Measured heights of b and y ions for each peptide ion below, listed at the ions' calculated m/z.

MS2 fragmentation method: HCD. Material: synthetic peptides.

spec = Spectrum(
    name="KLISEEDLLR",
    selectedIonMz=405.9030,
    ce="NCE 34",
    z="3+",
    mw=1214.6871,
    msms=[
    (175.119, 100, "y1"),
    (201.147, 3, "y3^2"),
    (242.186, 8, "b2"),
    (288.203, 93, "y2"),
    (355.270, 29, "b3"),
    (401.287, 69, "y3"),
    (442.302, 11, "b4"),
    (516.314, 73, "y4"),
    (571.345, 20, "b5"),
    (645.357, 28, "y5"),
    (700.388, 4, "b6"),
    (774.399, 2, "y6"),
    (815.415, 7, "b7")
]
)

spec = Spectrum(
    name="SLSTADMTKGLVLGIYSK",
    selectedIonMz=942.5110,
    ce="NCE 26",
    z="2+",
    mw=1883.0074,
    msms=[
    (147.113, 17, "y1"),
    (201.123, 15, "b2"),
    (234.145, 42, "y2"),
    (288.155, 3, "b3"),
    (397.208, 100, "y3"),
    (460.240, 6, "b5"),
    (510.292, 12, "y4"),
    (567.314, 60, "y5"),
    (575.267, 25, "b6"),
    (602.816, 3, "b12^2"),
    (655.381, 5, "y12^2"),
    (680.398, 46, "y6"),
    (687.869, 20, "b14^2"),
    (706.308, 5, "b7"),
    (712.895, 15, "y13^2"),
    (744.411, 11, "b15^2"),
    (748.413, 17, "y14^2"),
    (779.466, 28, "y7"),
    (798.937, 52, "y15^2"),
    (807.355, 12, "b8"),
    (842.453, 88, "y16^2"),
    (869.458, 5, "b17^2"),
    (892.550, 11, "y8"),
    (935.450, 23, "b9"),
    (949.572, 86, "y9"),
    (992.472, 5, "b10"),
    (1077.667, 31, "y10"),
    (1105.556, 25, "b11"),
    (1178.714, 38, "y11"),
    (1204.624, 32, "b12"),
    (1309.755, 29, "y12"),
    (1317.708, 25, "b13"),
    (1374.730, 17, "b14"),
    (1424.782, 32, "y13"),
    (1487.814, 42, "b15"),
    (1650.877, 9, "b16"),
    (1683.899, 5, "y16")
]
)

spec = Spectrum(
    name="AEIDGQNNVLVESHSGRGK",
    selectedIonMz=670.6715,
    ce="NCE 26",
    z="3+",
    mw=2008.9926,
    msms=[
    (201.087, 49, "b2"),
    (314.171, 9, "b3"),
    (364.694, 2, "y7^2"),
    (429.198, 8, "b4"),
    (478.749, 2, "y9^2"),
    (486.219, 1, "b5"),
    (504.289, 2, "y5"),
    (535.291, 4, "y10^2"),
    (641.847, 3, "y12^2"),
    (698.868, 22, "y13^2"),
    (728.380, 3, "y7"),
    (762.898, 8, "y14^2"),
    (791.408, 52, "y15^2"),
    (848.922, 100, "y16^2"),
    (857.422, 4, "y8"),
    (905.464, 56, "y17^2"),
    (956.491, 3, "y9"),
    (1069.575, 3, "y10")
]
)

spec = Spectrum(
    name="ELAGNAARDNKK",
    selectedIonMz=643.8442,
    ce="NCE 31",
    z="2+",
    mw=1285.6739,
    msms=[
    (147.113, 91, "y1"),
    (243.134, 64, "b2"),
    (275.208, 18, "y2"),
    (389.251, 45, "y3"),
    (487.262, 45, "y9^2"),
    (522.781, 100, "y10^2"),
    (570.791, 36, "b11^2"),
    (579.323, 55, "y11^2"),
    (731.416, 36, "y6"),
    (802.453, 27, "y7"),
    (898.438, 82, "b9"),
    (916.496, 36, "y8"),
    (973.517, 73, "y9"),
    (1012.481, 27, "b10"),
    (1044.554, 100, "y10"),
    (1140.576, 82, "b11")
]
)

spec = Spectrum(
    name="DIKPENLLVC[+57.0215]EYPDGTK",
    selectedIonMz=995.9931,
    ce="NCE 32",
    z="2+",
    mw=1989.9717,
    msms=[
    (147.113, 11, "y1"),
    (229.118, 5, "b2"),
    (248.160, 8, "y2"),
    (305.182, 46, "y3"),
    (420.209, 8, "y4"),
    (517.262, 100, "y5"),
    (583.309, 6, "b5"),
    (680.325, 42, "y6"),
    (809.368, 18, "y7"),
    (817.890, 13, "y14^2"),
    (881.938, 36, "y15^2"),
    (923.520, 5, "b8"),
    (938.480, 5, "y16^2"),
    (969.398, 65, "y8"),
    (1022.588, 5, "b9"),
    (1068.467, 49, "y9"),
    (1181.551, 35, "y10"),
    (1294.635, 11, "y11"),
    (1408.678, 13, "y12"),
    (1537.720, 9, "y13"),
    (1634.773, 67, "y14")
]
)

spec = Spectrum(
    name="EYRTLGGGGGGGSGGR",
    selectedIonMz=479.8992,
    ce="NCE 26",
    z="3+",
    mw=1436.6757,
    msms=[
    (175.119, 1, "y1"),
    (188.601, 8, "y4^2"),
    (217.111, 8, "y5^2"),
    (232.140, 6, "y2"),
    (245.622, 9, "y6^2"),
    (274.133, 24, "y7^2"),
    (289.162, 45, "y3"),
    (302.644, 24, "y8^2"),
    (331.154, 12, "y9^2"),
    (359.665, 6, "y10^2"),
    (376.194, 49, "y4"),
    (388.176, 5, "y11^2"),
    (389.198, 3, "b7^2"),
    (417.709, 4, "b8^2"),
    (433.215, 86, "y5"),
    (444.718, 1, "y12^2"),
    (446.220, 6, "b9^2"),
    (449.214, 6, "b3"),
    (474.730, 4, "b10^2"),
    (490.237, 100, "y6"),
    (503.241, 2, "b11^2"),
    (531.752, 2, "b12^2"),
    (547.258, 77, "y7"),
    (550.262, 5, "b4"),
    (573.292, 25, "y14^2"),
    (604.280, 42, "y8"),
    (654.824, 9, "y15^2"),
    (661.301, 18, "y9"),
    (663.346, 19, "b5"),
    (718.323, 11, "y10"),
    (720.367, 20, "b6"),
    (775.344, 21, "y11"),
    (777.389, 24, "b7"),
    (834.410, 31, "b8"),
    (891.432, 24, "b9"),
    (948.453, 11, "b10"),
    (1005.475, 1, "b11"),
    (1062.496, 2, "b12")
]
)

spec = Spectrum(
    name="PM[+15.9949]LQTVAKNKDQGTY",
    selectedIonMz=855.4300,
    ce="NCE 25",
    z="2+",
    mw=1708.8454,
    msms=[
    (182.081, 5, "y1"),
    (245.095, 53, "b2"),
    (283.129, 5, "y2"),
    (340.150, 3, "y3"),
    (358.180, 28, "b3"),
    (468.209, 32, "y4"),
    (486.238, 32, "b4"),
    (564.316, 2, "b10^2"),
    (583.236, 8, "y5"),
    (587.286, 12, "b5"),
    (612.815, 3, "y11^2"),
    (621.829, 10, "b11^2"),
    (676.844, 5, "y12^2"),
    (685.858, 52, "b12^2"),
    (686.354, 37, "b6"),
    (711.331, 9, "y6"),
    (714.369, 31, "b13^2"),
    (733.386, 31, "y13^2"),
    (757.391, 11, "b7"),
    (764.893, 100, "b14^2"),
    (806.904, 16, "y14^2"),
    (825.374, 27, "y7"),
    (885.486, 13, "b8"),
    (953.469, 23, "y8"),
    (999.529, 5, "b9"),
    (1024.506, 39, "y9"),
    (1123.574, 14, "y10"),
    (1127.624, 10, "b10"),
    (1224.622, 22, "y11"),
    (1242.651, 19, "b11"),
    (1352.680, 7, "y12"),
    (1465.765, 13, "y13")
]
)

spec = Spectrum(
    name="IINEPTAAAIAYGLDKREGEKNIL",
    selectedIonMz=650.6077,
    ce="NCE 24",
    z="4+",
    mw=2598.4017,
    msms=[
    (132.102, 16, "y1"),
    (227.175, 22, "b2"),
    (341.218, 7, "b3"),
    (470.261, 4, "b4"),
    (512.279, 2, "y13^3"),
    (535.958, 4, "y14^3"),
    (543.817, 7, "y9^2"),
    (597.332, 4, "y16^3"),
    (644.690, 11, "y18^3"),
    (686.383, 7, "y12^2"),
    (710.723, 100, "y20^3"),
    (747.734, 13, "b21^3"),
    (753.737, 11, "y21^3"),
    (767.915, 9, "y13^2"),
    (785.748, 7, "b22^3"),
    (791.752, 29, "y22^3"),
    (803.433, 16, "y14^2"),
    (823.443, 2, "b23^3"),
    (829.446, 4, "y23^3"),
    (859.975, 7, "y15^2"),
    (895.494, 9, "y16^2"),
    (931.013, 7, "y17^2"),
    (966.531, 4, "y18^2"),
    (1017.055, 2, "y19^2"),
    (1065.594, 42, "b11")
]
)

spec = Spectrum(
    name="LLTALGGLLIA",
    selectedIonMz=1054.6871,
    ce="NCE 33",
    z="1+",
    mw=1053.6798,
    msms=[
    (203.139, 6, "y2"),
    (227.175, 44, "b2"),
    (316.223, 2, "y3"),
    (328.223, 28, "b3"),
    (399.260, 62, "b4"),
    (512.344, 23, "b5"),
    (569.366, 10, "b6"),
    (626.387, 100, "b7"),
    (739.471, 52, "b8"),
    (852.555, 10, "b9")
]
)

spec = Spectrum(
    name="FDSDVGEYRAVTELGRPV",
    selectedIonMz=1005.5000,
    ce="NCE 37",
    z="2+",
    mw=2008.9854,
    msms=[
    (215.139, 71, "y2"),
    (263.103, 38, "b2"),
    (350.135, 8, "b3"),
    (428.262, 8, "y4"),
    (465.162, 27, "b4"),
    (541.346, 29, "y5"),
    (549.325, 4, "y10^2"),
    (564.230, 3, "b5"),
    (621.251, 4, "b6"),
    (630.857, 48, "y11^2"),
    (670.388, 6, "y6"),
    (695.378, 4, "y12^2"),
    (723.889, 28, "y13^2"),
    (771.436, 16, "y7"),
    (773.423, 100, "y14^2"),
    (870.504, 14, "y8"),
    (874.452, 62, "y16^2"),
    (898.434, 20, "b16^2"),
    (941.541, 24, "y9"),
    (1069.458, 5, "b9"),
    (1239.564, 4, "b11"),
    (1469.654, 8, "b13")
]
)

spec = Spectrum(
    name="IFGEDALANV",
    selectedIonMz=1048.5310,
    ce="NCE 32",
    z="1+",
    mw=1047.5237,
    msms=[
    (232.129, 16, "y2"),
    (261.160, 28, "b2"),
    (303.166, 4, "y3"),
    (318.181, 15, "b3"),
    (416.250, 5, "y4"),
    (447.224, 39, "b4"),
    (487.287, 7, "y5"),
    (562.251, 30, "b5"),
    (633.288, 100, "b6"),
    (746.372, 25, "b7"),
    (817.409, 13, "b8")
]
)

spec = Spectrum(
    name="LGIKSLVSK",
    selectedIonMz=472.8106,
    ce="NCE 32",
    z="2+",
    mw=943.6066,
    msms=[
    (147.113, 42, "y1"),
    (171.113, 22, "b2"),
    (234.145, 80, "y2"),
    (284.197, 5, "b3"),
    (331.216, 15, "y6^2"),
    (333.213, 14, "y3"),
    (387.758, 22, "y7^2"),
    (399.758, 1, "b8^2"),
    (412.292, 5, "b4"),
    (416.269, 100, "y8^2"),
    (446.297, 8, "y4"),
    (499.324, 16, "b5"),
    (533.329, 62, "y5"),
    (612.408, 22, "b6"),
    (661.424, 73, "y6"),
    (711.476, 25, "b7"),
    (774.508, 14, "y7"),
    (798.508, 7, "b8"),
    (831.530, 36, "y8")
]
)

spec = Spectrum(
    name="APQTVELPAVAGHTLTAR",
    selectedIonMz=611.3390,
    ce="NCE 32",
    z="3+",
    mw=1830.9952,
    msms=[
    (169.097, 25, "b2"),
    (175.119, 9, "y1"),
    (246.156, 2, "y2"),
    (297.156, 7, "b3"),
    (347.204, 4, "y3"),
    (349.701, 8, "y6^2"),
    (378.212, 4, "y7^2"),
    (398.203, 6, "b4"),
    (413.730, 11, "y8^2"),
    (460.288, 8, "y4"),
    (463.264, 10, "y9^2"),
    (498.783, 5, "y10^2"),
    (547.309, 100, "y11^2"),
    (561.336, 16, "y5"),
    (603.851, 20, "y12^2"),
    (626.314, 5, "b6"),
    (668.373, 18, "y13^2"),
    (698.394, 11, "y6"),
    (717.907, 12, "y14^2"),
    (739.398, 9, "b7"),
    (755.416, 34, "y7"),
    (768.431, 12, "y15^2"),
    (826.453, 47, "y8"),
    (832.460, 3, "y16^2"),
    (836.451, 5, "b8"),
    (907.488, 7, "b9"),
    (925.521, 15, "y9"),
    (996.559, 11, "y10"),
    (1093.611, 60, "y11"),
    (1206.695, 4, "y12"),
    (1335.738, 4, "y13")
]
)

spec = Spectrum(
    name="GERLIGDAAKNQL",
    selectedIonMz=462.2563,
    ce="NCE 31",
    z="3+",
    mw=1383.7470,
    msms=[
    (132.102, 31, "y1"),
    (172.090, 3, "b3^2"),
    (187.071, 20, "b2"),
    (228.632, 3, "b4^2"),
    (285.174, 8, "b5^2"),
    (287.171, 2, "y5^2"),
    (322.690, 5, "y6^2"),
    (343.172, 40, "b3"),
    (371.198, 15, "b7^2"),
    (374.203, 11, "y3"),
    (380.203, 3, "y7^2"),
    (406.717, 4, "b8^2"),
    (442.235, 10, "b9^2"),
    (456.257, 87, "b4"),
    (502.298, 32, "y4"),
    (506.283, 3, "b10^2"),
    (563.304, 31, "b11^2"),
    (569.341, 70, "b5"),
    (573.336, 49, "y5"),
    (599.849, 7, "y11^2"),
    (626.362, 46, "b6"),
    (627.333, 45, "b12^2"),
    (644.373, 21, "y6"),
    (741.389, 100, "b7"),
    (759.400, 9, "y7"),
    (812.426, 28, "b8"),
    (816.421, 15, "y8"),
    (883.463, 30, "b9"),
    (1011.558, 2, "b10")
]
)